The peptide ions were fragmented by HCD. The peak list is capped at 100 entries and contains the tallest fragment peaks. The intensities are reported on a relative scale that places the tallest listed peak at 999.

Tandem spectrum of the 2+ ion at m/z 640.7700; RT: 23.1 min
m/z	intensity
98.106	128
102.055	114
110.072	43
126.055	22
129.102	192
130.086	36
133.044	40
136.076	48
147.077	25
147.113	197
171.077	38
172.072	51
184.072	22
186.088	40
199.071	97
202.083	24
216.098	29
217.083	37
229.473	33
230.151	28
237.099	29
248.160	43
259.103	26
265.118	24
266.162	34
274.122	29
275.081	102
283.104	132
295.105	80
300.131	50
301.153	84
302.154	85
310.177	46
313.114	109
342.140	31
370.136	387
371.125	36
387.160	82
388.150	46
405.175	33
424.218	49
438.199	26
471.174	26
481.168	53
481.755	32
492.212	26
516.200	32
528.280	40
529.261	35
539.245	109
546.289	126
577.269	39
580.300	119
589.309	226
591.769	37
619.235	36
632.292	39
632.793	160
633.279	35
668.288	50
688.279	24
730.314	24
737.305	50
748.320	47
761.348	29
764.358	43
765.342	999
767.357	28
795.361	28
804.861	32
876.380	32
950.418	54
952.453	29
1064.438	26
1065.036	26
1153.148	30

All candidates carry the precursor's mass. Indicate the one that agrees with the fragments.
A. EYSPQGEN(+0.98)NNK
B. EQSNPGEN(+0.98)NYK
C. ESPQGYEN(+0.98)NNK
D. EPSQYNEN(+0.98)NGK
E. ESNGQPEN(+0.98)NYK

E, peptide ESNGQPEN(+0.98)NYK.

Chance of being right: 85%
Peak labels:
m/z 102.055: a1
m/z 129.102: y1-H2O
m/z 130.086: y1-NH3
m/z 136.076: Imm-Y
m/z 147.113: y1
m/z 172.072: NG internal
m/z 184.072: SN-H2O internal
m/z 186.088: GQ internal
m/z 199.071: b2-H2O
m/z 202.083: SN internal
m/z 217.083: b2
m/z 259.103: SNG internal
m/z 300.131: NGQ internal
m/z 310.177: y2
m/z 313.114: b3-H2O
m/z 370.136: b4-H2O
m/z 371.125: b4-NH3
m/z 387.160: SNGQ internal
m/z 388.150: b4
m/z 424.218: y3
m/z 438.199: y7-H2O++
m/z 516.200: b5
m/z 539.245: y4
m/z 619.235: PEN(+0.98)NY internal
m/z 668.288: y5
m/z 748.320: y6-NH3
m/z 765.342: y6
m/z 876.380: y7-NH3
m/z 950.418: y8